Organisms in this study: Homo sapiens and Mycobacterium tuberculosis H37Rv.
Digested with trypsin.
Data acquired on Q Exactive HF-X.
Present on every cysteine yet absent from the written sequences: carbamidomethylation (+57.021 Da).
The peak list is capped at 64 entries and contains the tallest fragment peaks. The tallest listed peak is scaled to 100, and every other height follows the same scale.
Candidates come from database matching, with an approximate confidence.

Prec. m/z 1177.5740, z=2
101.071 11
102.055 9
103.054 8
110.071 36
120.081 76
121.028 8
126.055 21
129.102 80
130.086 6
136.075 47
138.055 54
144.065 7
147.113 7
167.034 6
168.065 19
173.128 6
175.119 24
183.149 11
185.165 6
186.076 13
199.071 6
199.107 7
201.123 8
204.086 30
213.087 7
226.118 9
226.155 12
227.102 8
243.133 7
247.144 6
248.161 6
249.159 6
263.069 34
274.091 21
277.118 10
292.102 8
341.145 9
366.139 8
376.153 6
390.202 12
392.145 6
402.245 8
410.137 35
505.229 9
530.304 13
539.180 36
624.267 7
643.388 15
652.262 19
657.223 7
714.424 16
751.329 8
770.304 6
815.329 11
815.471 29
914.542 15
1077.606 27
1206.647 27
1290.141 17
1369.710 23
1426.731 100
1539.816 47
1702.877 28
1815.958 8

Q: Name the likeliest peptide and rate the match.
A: M[Oxidation]DFELYLGYEYVTALQNLR - almost certain

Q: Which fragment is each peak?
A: 1426.731: y12 | 120.081: immonium F | 1539.816: y13 | 136.075: immonium Y | 539.180: b4 | 410.137: b3 | 263.069: b2 | 815.471: y7 | 1702.877: y14 | 1206.647: y10 | 1077.606: y9 | 175.119: y1 | 1369.710: y11 | 652.262: b5 | 714.424: y6 | 914.542: y8 | 643.388: y5 | 530.304: y4 | 390.202: internal FEL | 815.329: b6 | 101.071: immonium Q | 277.118: internal FE | 505.229: internal DFEL | 102.055: immonium E | 751.329: b6-CH4SO | 402.245: y3 | 1815.958: y15 | 201.123: internal VT | 624.267: a5 | 243.133: internal EL | 173.128: internal VT-CO | 199.071: b2-CH4SO | 392.145: internal DFE

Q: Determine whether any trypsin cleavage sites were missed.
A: No, none.

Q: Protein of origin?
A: Serotransferrin (TF, Q29443, Bos taurus), residues 332 to 350.